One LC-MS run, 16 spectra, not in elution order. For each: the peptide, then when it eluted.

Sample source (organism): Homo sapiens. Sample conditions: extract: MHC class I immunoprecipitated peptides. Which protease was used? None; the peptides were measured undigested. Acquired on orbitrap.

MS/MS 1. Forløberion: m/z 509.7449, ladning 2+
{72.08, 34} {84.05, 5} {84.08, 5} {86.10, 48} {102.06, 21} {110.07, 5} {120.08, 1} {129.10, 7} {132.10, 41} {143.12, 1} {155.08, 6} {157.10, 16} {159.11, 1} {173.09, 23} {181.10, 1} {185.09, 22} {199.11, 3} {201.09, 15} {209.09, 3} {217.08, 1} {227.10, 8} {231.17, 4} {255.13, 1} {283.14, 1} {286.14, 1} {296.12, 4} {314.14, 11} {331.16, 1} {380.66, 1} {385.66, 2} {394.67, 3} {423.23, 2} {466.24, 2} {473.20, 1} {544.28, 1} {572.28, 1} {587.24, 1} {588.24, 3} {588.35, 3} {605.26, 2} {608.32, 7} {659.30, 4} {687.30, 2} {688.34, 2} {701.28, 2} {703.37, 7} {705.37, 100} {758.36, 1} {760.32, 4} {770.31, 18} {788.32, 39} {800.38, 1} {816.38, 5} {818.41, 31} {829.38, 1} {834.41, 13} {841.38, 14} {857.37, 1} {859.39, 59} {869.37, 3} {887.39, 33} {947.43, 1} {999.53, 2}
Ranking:
1. AEDDRGGSVI (99%)
Peak annotations: a9 at 859.39, immonium L/I at 86.10, y1 at 132.10, b8 at 788.32, immonium V at 72.08, b9 at 887.39, y8 at 818.41, a2 at 173.09, immonium E at 102.06, b8-H2O at 770.31, b2 at 201.09, y7 at 703.37, immonium E-H2O at 84.05, y2 at 231.17, a8 at 760.32, b8 2+ at 394.67, b9-H2O at 869.37, y6 at 588.35, b7 at 701.28, b8-H2O 2+ at 385.66, y9 at 947.43, b5 at 587.24, y8-H2O at 800.38
Recorded at 35.2 min

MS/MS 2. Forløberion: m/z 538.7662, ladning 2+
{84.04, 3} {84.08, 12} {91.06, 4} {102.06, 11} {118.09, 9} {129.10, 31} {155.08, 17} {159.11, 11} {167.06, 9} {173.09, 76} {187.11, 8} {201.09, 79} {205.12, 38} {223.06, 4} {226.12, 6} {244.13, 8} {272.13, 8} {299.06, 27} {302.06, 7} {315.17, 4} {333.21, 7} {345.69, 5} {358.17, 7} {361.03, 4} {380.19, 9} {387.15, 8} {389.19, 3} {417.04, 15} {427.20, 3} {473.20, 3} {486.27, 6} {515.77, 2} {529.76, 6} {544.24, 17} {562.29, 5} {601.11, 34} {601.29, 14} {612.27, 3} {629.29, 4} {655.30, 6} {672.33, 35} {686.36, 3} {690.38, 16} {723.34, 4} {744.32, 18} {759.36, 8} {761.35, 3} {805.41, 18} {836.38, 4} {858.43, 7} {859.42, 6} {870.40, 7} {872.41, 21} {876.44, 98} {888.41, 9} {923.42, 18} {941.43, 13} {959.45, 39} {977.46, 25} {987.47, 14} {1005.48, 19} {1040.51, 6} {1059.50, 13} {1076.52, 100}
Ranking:
1. AEADKNDKSV (99%)
Peak annotations: p at 1076.52, y8 at 876.44, b2 at 201.09, a2 at 173.09, b9 at 959.45, y2 at 205.12, b8 at 872.41, y9 at 1005.48, y7 at 805.41, b7 at 744.32, y6 at 690.38, y9-H2O at 987.47, a6 at 601.29, b9-H2O at 941.43, immonium K-NH3 at 84.08, immonium E at 102.06, y1 at 118.09, y2-H2O at 187.11, b4 at 387.15, b3 at 272.13, a3 at 244.13, y8-H2O at 858.43, y3 at 333.21, DKN internal at 358.17, p-H2O 2+ at 529.76, y8-NH3 at 859.42, KNDK internal at 486.27, y5 at 562.29, y6 2+ at 345.69, ADK internal at 315.17, b6 at 629.29, DKND internal at 473.20, immonium E-H2O at 84.04, b6-NH3 at 612.27
Recorded at 12.2 min

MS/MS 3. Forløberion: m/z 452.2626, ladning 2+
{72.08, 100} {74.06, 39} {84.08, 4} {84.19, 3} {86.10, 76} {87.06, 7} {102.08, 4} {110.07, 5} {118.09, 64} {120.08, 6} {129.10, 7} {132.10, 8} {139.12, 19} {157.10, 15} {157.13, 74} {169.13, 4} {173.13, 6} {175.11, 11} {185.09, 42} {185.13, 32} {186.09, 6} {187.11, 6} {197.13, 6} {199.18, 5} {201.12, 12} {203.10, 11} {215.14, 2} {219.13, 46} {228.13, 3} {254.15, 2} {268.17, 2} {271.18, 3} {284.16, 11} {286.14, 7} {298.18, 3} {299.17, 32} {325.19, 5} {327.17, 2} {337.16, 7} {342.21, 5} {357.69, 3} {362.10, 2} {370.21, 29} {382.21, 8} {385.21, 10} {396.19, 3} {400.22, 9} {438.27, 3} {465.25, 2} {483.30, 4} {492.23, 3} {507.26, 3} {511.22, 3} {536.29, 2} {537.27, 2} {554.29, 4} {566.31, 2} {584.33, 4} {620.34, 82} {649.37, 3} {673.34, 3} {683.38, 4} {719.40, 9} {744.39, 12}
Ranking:
1. ALNALTTTV (99%)
Peak annotations: immonium V at 72.08, immonium L/I at 86.10, a2 at 157.13, y1 at 118.09, y2 at 219.13, TT-H2O internal at 185.09, immonium T at 74.06, b3 at 299.17, b2 at 185.13, b4 at 370.21, y2-H2O at 201.12, TT internal at 203.10, TT-CO internal at 175.11, NALT internal at 400.22, y7 at 719.40, immonium N at 87.06, NA internal at 186.09, LT-H2O internal at 197.13, a4 at 342.21, b5 at 483.30, LN internal at 228.13, a3 at 271.18, LT internal at 215.14
Recorded at 68.4 min

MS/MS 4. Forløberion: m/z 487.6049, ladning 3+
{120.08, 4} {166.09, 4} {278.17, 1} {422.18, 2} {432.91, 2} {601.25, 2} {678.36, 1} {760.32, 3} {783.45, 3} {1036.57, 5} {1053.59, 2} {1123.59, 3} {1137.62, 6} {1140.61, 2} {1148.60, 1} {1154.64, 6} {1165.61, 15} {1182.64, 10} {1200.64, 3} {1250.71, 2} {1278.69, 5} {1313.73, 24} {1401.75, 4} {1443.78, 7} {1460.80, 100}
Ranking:
1. RLRELDRNELF (99%)
Peak annotations: p at 1460.80, b9-NH3 at 1165.61, b9 at 1182.64, a9 at 1154.64, b10-NH3 at 1278.69, b8-NH3 at 1036.57, y1 at 166.09, immonium F at 120.08, b6 at 783.45, b8 at 1053.59, y5 at 678.36, b4 2+ at 278.17
Recorded at 54.2 min

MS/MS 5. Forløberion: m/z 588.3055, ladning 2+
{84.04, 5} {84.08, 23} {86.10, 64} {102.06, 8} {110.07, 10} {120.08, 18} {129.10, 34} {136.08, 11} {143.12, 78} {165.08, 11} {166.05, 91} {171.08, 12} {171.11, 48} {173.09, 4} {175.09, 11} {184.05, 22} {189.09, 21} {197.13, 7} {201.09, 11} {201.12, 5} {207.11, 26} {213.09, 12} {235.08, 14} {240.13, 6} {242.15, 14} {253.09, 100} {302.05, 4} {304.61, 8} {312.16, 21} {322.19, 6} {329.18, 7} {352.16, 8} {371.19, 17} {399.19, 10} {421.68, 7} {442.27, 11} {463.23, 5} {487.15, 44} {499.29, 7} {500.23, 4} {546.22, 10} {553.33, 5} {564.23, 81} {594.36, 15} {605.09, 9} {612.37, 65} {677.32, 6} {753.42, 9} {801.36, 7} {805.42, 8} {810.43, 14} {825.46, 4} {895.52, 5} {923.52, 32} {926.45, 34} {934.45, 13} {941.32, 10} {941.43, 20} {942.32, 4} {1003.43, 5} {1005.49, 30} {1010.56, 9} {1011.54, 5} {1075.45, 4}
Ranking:
1. GLAEKIPDVSM(+15.99) (99%)
Peak annotations: y2 at 253.09, y1 at 166.05, y5 at 564.23, a2 at 143.12, b6 at 612.37, immonium L/I at 86.10, b2 at 171.11, b9 at 923.52, y9 at 1005.49, immonium K-NH3 at 84.08, PDV internal at 312.16, y2-CH4SO at 189.09, b4 at 371.19, b6-H2O at 594.36, y2-H2O at 235.08, b3 at 242.15, y8 at 934.45, PD internal at 213.09, LAEK internal at 442.27, AE internal at 201.09, PDVS internal at 399.19, y5-H2O at 546.22, b10 at 1010.56, y7 at 805.42, immonium E at 102.06, y3 at 352.16, b5 at 499.29, AEK internal at 329.18, y6 at 677.32, immonium E-H2O at 84.04, a9 at 895.52, AE-CO internal at 173.09, y5-CH4SO at 500.23
Recorded at 56.4 min

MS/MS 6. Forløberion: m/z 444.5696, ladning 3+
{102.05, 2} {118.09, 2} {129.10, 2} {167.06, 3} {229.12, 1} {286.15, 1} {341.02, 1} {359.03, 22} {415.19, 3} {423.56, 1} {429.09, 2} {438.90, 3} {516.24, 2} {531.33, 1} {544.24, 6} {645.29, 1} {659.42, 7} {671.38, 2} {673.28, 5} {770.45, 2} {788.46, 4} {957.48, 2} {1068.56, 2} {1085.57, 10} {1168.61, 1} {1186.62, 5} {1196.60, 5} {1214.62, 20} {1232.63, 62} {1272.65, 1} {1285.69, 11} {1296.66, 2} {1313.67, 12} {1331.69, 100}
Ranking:
1. REEEEKRKEV (99%)
Peak annotations: p at 1331.69, b9 at 1214.62, b8 at 1085.57, y5 at 659.42, b4 at 544.24, b5 at 673.28, b9-H2O at 1196.60, a9 at 1186.62, y6 at 788.46, b3 at 415.19, p-NH3 3+ at 438.90, y6-H2O at 770.45, b7 at 957.48, immonium E at 102.05, y1 at 118.09, a4 at 516.24, a5 at 645.29, b2 at 286.15, y2-H2O at 229.12, y4 at 531.33
Recorded at 11.0 min

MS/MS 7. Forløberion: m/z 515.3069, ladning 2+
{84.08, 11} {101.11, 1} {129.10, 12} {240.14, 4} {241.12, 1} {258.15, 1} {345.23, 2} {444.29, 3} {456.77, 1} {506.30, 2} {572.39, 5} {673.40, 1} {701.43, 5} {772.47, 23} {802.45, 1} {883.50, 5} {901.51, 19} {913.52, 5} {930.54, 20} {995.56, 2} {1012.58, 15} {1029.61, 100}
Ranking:
1. KEAEKVARV (99%)
Peak annotations: p at 1029.61, y7 at 772.47, y8 at 901.51, immonium K-NH3 at 84.08, y6 at 701.43, y5 at 572.39, y8-H2O at 883.50, b2-H2O at 240.14, y4 at 444.29, y3 at 345.23, p-H2O 2+ at 506.30, b2 at 258.15, a1 at 101.11, b8 2+ at 456.77, b2-NH3 at 241.12
Recorded at 16.1 min

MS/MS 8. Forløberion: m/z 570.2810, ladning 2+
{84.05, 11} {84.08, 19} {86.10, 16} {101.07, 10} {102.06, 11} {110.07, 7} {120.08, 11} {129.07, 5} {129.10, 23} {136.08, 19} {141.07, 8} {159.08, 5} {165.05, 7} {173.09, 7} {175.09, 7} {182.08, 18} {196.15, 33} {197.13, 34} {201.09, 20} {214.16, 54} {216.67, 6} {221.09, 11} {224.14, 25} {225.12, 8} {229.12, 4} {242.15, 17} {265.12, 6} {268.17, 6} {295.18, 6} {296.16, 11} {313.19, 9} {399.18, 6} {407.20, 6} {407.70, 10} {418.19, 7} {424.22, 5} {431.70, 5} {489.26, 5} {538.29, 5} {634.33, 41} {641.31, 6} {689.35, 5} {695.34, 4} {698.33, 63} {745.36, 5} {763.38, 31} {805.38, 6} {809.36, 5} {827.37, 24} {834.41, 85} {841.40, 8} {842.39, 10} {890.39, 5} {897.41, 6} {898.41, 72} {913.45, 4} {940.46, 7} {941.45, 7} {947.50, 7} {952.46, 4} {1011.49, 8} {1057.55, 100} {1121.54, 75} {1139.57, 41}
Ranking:
1. QLAEGGRM(+15.99)VY (99%)
Peak annotations: y8-CH4SO at 834.41, y8 at 898.41, y6 at 698.33, a2 at 214.16, y6-CH4SO at 634.33, y7-CH4SO at 763.38, b2-H2O at 224.14, y7 at 827.37, immonium Y at 136.08, y1 at 182.08, b2 at 242.15, immonium L/I at 86.10, immonium E at 102.06, immonium E-H2O at 84.05, b3-NH3 at 296.16, a1 at 101.07, b8-NH3 at 842.39, b3 at 313.19, b8-H2O at 841.40, b2-NH3 at 225.12, y9 at 1011.49, b9-H2O at 940.46, y9-CH4SO at 947.50, GGRM(+15.99) internal at 418.19, b9-NH3 at 941.45, b3-H2O at 295.18, y5 at 641.31, b4-H2O at 424.22, p-CH4SO 2+ at 538.29, y7-H2O at 809.36, b7-NH3 at 695.34
Recorded at 38.8 min

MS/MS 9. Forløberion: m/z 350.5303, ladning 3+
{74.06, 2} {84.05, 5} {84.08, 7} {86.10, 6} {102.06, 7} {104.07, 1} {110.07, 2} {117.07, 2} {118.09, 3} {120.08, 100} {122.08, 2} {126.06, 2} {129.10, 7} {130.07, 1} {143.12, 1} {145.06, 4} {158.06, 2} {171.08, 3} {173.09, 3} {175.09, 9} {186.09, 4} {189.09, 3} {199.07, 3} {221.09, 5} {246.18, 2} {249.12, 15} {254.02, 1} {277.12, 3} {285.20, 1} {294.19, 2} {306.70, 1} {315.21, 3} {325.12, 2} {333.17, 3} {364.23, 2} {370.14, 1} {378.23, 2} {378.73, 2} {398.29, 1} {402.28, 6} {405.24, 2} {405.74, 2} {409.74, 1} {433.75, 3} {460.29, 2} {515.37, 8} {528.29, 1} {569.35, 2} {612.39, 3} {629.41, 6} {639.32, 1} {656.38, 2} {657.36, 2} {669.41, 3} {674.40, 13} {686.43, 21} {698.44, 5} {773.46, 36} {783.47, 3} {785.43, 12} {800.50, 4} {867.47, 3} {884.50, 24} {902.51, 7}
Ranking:
1. FESGNLRKV (99%)
Peak annotations: immonium F at 120.08, y7 at 773.46, y8-H2O at 884.50, y6 at 686.43, a2 at 249.12, y4 at 515.37, y8 at 902.51, immonium K-NH3 at 84.08, immonium E at 102.06, immonium L/I at 86.10, y3 at 402.28, y5 at 629.41, immonium E-H2O at 84.05, SG internal at 145.06, y6-NH3 at 669.41, b2 at 277.12, y1 at 118.09, y5 2+ at 315.21, y5-NH3 at 612.39, y7-NH3 2+ at 378.73, y2 at 246.18, SG-CO internal at 117.07, y7-H2O 2+ at 378.23, RK internal at 285.20, y5-NH3 2+ at 306.70, LRK internal at 398.29
Recorded at 34.8 min

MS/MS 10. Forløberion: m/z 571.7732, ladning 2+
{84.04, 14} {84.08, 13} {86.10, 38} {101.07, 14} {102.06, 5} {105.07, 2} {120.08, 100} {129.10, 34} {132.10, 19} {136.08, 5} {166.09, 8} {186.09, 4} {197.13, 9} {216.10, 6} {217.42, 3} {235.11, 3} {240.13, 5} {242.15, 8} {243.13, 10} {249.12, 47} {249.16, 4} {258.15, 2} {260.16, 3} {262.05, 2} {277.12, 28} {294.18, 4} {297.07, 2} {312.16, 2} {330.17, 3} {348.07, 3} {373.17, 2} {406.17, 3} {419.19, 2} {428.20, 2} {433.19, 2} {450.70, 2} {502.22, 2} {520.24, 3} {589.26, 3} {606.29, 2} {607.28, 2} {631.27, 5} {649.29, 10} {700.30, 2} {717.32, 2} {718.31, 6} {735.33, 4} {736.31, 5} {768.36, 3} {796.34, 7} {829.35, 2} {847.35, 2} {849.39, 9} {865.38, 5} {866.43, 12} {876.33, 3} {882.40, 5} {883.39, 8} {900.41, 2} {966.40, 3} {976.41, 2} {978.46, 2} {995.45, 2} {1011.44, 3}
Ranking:
1. FEEKDFSQI (99%)
Peak annotations: immonium F at 120.08, a2 at 249.12, immonium L/I at 86.10, b2 at 277.12, y1 at 132.10, immonium E-H2O at 84.04, immonium Q at 101.07, immonium K-NH3 at 84.08, y7 at 866.43, b5 at 649.29, y2-NH3 at 243.13, y7-NH3 at 849.39, b7 at 883.39, y2-H2O at 242.15, b6 at 796.34, SQ internal at 216.10, b7-H2O at 865.38, b5-H2O at 631.27, EK-H2O internal at 240.13, immonium E at 102.06, y3-NH3 at 330.17, y2 at 260.16, EKDF internal at 520.24, FS internal at 235.11, a6 at 768.36, b3 at 406.17, b8 at 1011.44, y8-NH3 at 978.46, y8 at 995.45, EKD internal at 373.17, EK internal at 258.15, b7-H2O 2+ at 433.19
Recorded at 60.0 min

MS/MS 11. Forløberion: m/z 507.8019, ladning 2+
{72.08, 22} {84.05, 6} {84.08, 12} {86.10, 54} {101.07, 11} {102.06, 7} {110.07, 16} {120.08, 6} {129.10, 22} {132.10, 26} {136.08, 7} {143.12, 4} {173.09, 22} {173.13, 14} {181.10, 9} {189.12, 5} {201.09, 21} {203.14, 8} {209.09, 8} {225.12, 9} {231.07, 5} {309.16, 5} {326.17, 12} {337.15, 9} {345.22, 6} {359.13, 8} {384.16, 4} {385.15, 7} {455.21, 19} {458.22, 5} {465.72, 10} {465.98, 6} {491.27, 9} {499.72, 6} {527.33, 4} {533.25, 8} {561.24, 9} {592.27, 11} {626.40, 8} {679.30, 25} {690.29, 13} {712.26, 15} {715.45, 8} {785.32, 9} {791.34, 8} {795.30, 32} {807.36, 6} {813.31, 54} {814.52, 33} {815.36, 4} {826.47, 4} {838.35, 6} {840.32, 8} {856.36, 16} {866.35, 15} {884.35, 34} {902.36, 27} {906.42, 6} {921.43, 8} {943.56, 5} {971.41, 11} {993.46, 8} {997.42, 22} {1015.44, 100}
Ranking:
1. AEVERLKGL (99%)
Peak annotations: immonium L/I at 86.10, y7 at 814.52, y1 at 132.10, a2 at 173.09, immonium V at 72.08, b2 at 201.09, immonium K-NH3 at 84.08, y6 at 715.45, immonium E at 102.06, immonium E-H2O at 84.05, y2 at 189.12, y8 at 943.56, b7 at 826.47
Recorded at 44.0 min

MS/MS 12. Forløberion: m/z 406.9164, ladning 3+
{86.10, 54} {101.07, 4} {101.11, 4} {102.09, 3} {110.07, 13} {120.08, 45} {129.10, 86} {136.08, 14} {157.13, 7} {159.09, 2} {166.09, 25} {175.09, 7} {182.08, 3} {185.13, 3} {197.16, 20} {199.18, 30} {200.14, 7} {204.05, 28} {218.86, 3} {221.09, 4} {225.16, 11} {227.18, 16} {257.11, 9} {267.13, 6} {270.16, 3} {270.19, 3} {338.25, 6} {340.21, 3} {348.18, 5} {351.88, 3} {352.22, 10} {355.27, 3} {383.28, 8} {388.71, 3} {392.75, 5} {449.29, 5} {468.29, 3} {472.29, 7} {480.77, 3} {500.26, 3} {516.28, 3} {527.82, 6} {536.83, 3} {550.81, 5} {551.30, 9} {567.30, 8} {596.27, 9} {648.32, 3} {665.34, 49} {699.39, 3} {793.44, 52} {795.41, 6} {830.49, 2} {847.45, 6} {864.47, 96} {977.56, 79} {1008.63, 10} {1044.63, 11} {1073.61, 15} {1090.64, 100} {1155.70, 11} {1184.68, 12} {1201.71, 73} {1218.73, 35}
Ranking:
1. KLLAKNRQTF (99%)
Peak annotations: y9 at 1090.64, y7 at 864.47, y8 at 977.56, immonium L/I at 86.10, y6 at 793.44, y5 at 665.34, immonium F at 120.08, p at 1218.73, LL-CO internal at 199.18, y1 at 166.09, LL internal at 227.18, y9-NH3 at 1073.61, b2-NH3 at 225.16, y4 at 551.30, AK internal at 200.14, LA-CO internal at 157.13, y2 at 267.13, y7-NH3 at 847.45, b3-NH3 at 338.25, a1 at 101.11, immonium Q at 101.07, y9-H2O 2+ at 536.83, y8-NH3 2+ at 480.77, LA internal at 185.13, b8-NH3 2+ at 468.29, y6-NH3 2+ at 388.71, y5-NH3 at 648.32, NRQT internal at 500.26, b3 at 355.27
Recorded at 27.5 min

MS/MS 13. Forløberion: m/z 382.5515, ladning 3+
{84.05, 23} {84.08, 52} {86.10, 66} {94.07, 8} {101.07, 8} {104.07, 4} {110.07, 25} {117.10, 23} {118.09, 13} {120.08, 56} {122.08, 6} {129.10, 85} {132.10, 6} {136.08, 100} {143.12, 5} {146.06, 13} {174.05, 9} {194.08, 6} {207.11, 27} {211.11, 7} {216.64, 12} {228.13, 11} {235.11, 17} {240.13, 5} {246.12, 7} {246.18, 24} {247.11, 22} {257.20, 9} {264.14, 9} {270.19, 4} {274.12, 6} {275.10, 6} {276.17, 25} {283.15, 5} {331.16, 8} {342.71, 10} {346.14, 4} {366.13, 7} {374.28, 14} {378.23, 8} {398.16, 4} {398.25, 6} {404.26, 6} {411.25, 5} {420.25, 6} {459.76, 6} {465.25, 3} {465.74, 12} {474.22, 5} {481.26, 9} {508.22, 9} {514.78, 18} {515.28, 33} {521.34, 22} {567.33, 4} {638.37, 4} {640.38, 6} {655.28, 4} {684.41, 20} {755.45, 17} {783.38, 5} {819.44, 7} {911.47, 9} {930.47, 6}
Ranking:
1. VQYAYFKKV (99%)
Peak annotations: immonium Y at 136.08, immonium F at 120.08, immonium K-NH3 at 84.08, y8-NH3 2+ at 515.28, y2 at 246.18, immonium Q-NH3 at 84.05, y4 at 521.34, y5 at 684.41, b8 2+ at 514.78, y6 at 755.45, y3 at 374.28, y1 at 118.09, b2 at 228.13, y5 2+ at 342.71, immonium Q at 101.07, y6 2+ at 378.23, b2-NH3 at 211.11, y7 2+ at 459.76, YFKK internal at 567.33
Recorded at 49.2 min

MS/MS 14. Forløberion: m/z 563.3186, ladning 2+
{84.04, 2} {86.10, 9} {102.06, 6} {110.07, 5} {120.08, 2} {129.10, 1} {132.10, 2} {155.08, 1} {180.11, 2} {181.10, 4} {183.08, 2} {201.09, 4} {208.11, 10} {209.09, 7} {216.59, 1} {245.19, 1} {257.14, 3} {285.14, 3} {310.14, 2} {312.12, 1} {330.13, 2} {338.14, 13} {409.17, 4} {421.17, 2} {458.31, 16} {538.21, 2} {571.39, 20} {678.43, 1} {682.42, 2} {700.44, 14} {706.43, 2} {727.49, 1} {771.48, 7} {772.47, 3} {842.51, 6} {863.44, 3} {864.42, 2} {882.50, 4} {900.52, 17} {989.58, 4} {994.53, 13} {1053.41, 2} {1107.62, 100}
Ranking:
1. QPEAELGRLL (99%)
Peak annotations: y5 at 571.39, y8 at 900.52, y4 at 458.31, y6 at 700.44, b3-NH3 at 338.14, b9 at 994.53, b2-H2O at 208.11, immonium L/I at 86.10, b2-NH3 at 209.09, y7 at 771.48, immonium E at 102.06, EA internal at 201.09, y8-H2O at 882.50, b4-NH3 at 409.17, b8-H2O at 863.44, b8-NH3 at 864.42, y6-H2O at 682.42, EA-H2O internal at 183.08, immonium E-H2O at 84.04, b5-NH3 at 538.21, y1 at 132.10, EAE internal at 330.13, y2 at 245.19, EAE-H2O internal at 312.12
Recorded at 73.2 min

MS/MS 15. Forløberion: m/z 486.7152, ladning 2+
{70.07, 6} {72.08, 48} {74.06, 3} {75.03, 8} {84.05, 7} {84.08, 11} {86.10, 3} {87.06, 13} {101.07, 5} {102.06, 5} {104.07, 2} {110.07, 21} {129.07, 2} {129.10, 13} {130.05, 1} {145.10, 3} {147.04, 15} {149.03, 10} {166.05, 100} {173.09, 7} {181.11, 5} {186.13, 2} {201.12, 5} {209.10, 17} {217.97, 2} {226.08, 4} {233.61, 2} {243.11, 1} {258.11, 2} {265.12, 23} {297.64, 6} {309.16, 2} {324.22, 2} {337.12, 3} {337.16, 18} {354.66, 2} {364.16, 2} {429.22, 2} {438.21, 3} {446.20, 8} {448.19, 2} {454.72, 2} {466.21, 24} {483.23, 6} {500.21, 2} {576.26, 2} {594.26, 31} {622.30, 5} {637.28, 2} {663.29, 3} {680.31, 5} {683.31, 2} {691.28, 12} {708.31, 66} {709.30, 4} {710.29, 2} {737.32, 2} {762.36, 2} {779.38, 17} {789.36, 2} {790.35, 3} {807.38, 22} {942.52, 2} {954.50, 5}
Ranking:
1. HAGAEQNVM(+15.99) (99%)
Peak annotations: y1 at 166.05, b7 at 708.31, immonium V at 72.08, b6 at 594.26, b5 at 466.21, y2 at 265.12, b8 at 807.38, immonium H at 110.07, b4 at 337.16, b2 at 209.10, a8 at 779.38, immonium N at 87.06, b7-NH3 at 691.28, immonium E-H2O at 84.05, b6 2+ at 297.64, y2-CH4SO at 201.12, a7 at 680.31, a2 at 181.11, immonium Q at 101.07, immonium E at 102.06, a5 at 438.21, b8-NH3 at 790.35, b7 2+ at 354.66, b6-H2O at 576.26, b5-H2O at 448.19, EQ internal at 258.11, AG internal at 129.07, p-CH4SO 2+ at 454.72, b5 2+ at 233.61, QN internal at 243.11
Recorded at 15.2 min

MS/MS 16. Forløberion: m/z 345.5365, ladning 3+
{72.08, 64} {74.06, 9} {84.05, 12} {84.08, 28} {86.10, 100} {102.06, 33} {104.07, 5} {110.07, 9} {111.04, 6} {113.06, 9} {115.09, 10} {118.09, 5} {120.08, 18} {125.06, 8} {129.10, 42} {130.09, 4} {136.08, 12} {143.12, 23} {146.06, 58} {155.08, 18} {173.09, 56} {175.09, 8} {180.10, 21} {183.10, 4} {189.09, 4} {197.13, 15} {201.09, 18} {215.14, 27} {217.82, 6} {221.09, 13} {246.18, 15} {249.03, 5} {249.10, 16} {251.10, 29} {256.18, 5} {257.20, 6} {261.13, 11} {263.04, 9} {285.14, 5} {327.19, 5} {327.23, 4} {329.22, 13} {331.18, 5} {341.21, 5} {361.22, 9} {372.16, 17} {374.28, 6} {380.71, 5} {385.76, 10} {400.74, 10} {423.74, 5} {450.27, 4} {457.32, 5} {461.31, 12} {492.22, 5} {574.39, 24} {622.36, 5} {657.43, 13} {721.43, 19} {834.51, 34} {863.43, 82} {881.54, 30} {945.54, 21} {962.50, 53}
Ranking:
1. AEIM(+15.99)LSKKV (99%)
Peak annotations: immonium L/I at 86.10, immonium V at 72.08, a2 at 173.09, y7 at 834.51, immonium E at 102.06, immonium K-NH3 at 84.08, y5 at 574.39, y8-H2O at 945.54, y6 at 721.43, b2 at 201.09, y2 at 246.18, y6-CH4SO 2+ at 329.22, y6-CH4SO at 657.43, y4 at 461.31, immonium E-H2O at 84.05, y6 2+ at 361.22, y3 at 374.28, y1 at 118.09
Recorded at 39.0 min